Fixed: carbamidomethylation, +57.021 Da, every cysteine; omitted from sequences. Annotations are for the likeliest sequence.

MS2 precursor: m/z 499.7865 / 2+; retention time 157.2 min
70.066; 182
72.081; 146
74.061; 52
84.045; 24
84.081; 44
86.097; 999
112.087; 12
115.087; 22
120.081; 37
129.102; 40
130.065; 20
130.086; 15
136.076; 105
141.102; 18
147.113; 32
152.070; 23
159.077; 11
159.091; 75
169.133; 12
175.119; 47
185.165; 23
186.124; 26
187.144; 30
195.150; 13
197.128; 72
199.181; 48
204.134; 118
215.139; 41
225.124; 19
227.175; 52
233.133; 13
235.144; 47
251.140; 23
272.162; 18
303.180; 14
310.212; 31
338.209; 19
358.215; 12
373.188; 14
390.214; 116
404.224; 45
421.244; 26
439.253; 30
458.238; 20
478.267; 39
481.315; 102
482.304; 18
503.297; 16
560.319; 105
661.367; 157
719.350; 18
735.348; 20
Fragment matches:
74.06: Imm-T
84.05: a1
84.08: Imm-K-NH3
86.10: Imm-L/I
129.10: y1-H2O
130.09: y1-NH3
147.11: y1
159.08: int(TG)
159.09: Imm-W
186.12: y2-H2O
187.14: int(IT-CO)
197.13: a2
199.18: int(LI-CO)
204.13: y2
215.14: int(IT)
225.12: b2
227.18: int(LI)
272.16: int(ITG)
310.21: a3
338.21: b3
373.19: y3-NH3
390.21: y3
421.24: b4-H2O
439.25: b4
458.24: int(TGLW)
478.27: b5-H2O
503.30: y4
560.32: y5
661.37: y6
Candidate: [Gln->pyro-Glu]-QLITGLWGK
Assignment confidence: confident
Lower-ranked matches: n/a
Modified residues: cyclisation to pyroglutamate on the N-terminus
Calculated monoisotopic mass: 997.5597 Da
Intensity explained: 70%
Bonds covered: 7 of 8
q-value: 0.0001
Observed mass: 997.558 Da
Order not shown by the fragments: Q1-L2

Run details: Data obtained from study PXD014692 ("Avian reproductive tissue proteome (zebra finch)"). The sample comes from Taeniopygia guttata. Peptides were generated by digestion with trypsin. Spectra were recorded on Q Exactive using HCD fragmentation.